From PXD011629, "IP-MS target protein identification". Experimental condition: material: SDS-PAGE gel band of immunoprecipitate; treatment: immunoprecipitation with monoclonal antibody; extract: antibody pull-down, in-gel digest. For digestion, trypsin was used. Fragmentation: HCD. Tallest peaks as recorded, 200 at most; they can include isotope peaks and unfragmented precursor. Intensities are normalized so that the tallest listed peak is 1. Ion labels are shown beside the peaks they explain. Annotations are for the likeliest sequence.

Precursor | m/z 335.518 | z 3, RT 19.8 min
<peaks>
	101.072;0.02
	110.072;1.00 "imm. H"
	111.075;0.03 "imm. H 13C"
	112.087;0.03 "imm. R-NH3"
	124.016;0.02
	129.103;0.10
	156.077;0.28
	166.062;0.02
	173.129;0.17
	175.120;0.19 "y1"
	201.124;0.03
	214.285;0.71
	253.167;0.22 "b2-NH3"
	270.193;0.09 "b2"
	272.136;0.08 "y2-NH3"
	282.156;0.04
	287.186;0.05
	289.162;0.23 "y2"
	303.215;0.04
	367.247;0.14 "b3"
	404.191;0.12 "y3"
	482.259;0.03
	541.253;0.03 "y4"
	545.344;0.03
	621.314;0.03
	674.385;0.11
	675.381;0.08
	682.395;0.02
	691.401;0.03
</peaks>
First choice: LRPPHDNR (0.99)
Formula: C42H69N17O12 | Explained intensity: 54% | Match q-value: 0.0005 | Protein's organism: Homo sapiens | Order not fixed by the main ion series: L1-R2